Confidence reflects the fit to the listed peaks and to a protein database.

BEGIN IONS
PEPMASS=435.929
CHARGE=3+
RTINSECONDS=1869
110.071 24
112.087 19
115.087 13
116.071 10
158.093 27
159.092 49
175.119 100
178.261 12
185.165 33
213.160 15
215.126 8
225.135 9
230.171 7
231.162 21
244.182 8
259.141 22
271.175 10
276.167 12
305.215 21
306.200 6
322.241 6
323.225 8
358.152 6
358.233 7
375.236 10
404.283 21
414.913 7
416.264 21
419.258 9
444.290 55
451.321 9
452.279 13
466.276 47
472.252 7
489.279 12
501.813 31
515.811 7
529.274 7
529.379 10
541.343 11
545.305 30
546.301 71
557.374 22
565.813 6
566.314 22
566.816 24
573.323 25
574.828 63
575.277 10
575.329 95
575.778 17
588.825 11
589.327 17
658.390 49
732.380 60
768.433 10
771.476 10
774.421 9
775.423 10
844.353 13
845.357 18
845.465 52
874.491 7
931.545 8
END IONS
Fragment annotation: imm. R-NH3 (112.087) | y1-NH3 (158.093) | imm. W (159.092) | y1 (175.119) | b1++ (231.162) | y2-NH3 (259.141) | y2 (276.167) | intact tag (305.215) | internal-WGN (358.152) | y3 (375.236) | b5++ (466.276) | y4-NH3 (472.252) | y4 (489.279) | b6++ (515.811) | y5-NH3 (529.274) | y5 (546.301) | b2-NH3 (557.374) | y6 (732.380) | y7 (845.465) | b5 (931.545)
Interpretation: [TMTpro]-RIWGNVTR
Conf.: very high, 99%
Not ruled out: none close
Modified residues: a TMTpro tag on the N-terminus
Molecular formula: C52[13C]7H97N17[15N]2O14
Calculated mass: 1304.7638 Da
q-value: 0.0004
Protein match: Valine--tRNA ligase (Vars1, Q9Z1Q9)
Protein positions: 182-189
Taxon: Mus musculus
Observed mass: 1304.765 Da
Residues the ladder does not order: none

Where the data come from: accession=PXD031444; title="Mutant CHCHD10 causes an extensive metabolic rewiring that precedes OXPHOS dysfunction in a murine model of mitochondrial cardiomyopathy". The sample was sourced from Mus musculus. The sample: material: heart. Proteins were cut into peptides with trypsin. Mass spectrometer: Orbitrap Fusion Lumos. Fragmentation method: HCD.